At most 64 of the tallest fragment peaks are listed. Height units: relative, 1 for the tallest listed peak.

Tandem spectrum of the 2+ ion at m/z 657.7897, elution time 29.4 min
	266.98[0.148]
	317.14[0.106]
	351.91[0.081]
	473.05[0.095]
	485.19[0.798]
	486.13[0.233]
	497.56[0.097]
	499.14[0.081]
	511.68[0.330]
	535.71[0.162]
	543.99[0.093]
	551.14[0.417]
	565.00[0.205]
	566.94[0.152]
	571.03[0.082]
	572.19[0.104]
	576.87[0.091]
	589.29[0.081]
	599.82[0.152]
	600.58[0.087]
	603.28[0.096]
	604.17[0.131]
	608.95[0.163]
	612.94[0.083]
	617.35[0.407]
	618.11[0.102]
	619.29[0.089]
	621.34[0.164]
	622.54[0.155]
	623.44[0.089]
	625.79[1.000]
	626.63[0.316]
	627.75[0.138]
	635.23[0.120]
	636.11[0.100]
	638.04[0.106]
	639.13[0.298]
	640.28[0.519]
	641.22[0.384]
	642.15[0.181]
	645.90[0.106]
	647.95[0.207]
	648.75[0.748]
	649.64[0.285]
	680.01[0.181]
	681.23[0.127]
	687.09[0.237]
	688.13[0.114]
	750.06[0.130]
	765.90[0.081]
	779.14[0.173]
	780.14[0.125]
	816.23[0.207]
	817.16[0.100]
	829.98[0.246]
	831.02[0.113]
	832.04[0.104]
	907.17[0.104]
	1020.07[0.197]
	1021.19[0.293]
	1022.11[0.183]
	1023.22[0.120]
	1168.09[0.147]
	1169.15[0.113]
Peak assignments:
m/z 317.14: y3 +AVK
m/z 485.19: y5 +PA
m/z 687.09: y7 +SD
m/z 816.23: y8 +E
m/z 1020.07: y10 +GM(ox)
m/z 351.91: b3 +M(ox)FG
m/z 499.14: b4 +M(ox)
m/z 829.98: b7 +ESD
m/z 1168.09: b11
m/z 266.98: a2
m/z 648.75: prec-18^2
m/z 486.13: y5 M+1
m/z 688.13: y7 M+1
m/z 817.16: y8 M+1
m/z 831.02: b7 M+1
m/z 1169.15: b11 M+1
Proposed peptide: M(ox)FGM(ox)ESDPAAVK
Confidence in the match: 0.99
PTMs: oxidation on M1 and oxidation on M4; Formula: C55H87N13O20S2; Calculated mass: 1313.5632 Da; Precursor mass error: +1.3 ppm; Explained intensity: 29%; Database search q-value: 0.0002; Neutral mass: 1313.565 Da; Order not shown by the fragments: M1-F2, S6-D7, P8-A9, A10-V11

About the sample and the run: Peptides were generated by digestion with trypsin. The experiment used CID for fragmentation. Fragments were measured at unit resolution, so match them within 0.5 m/z.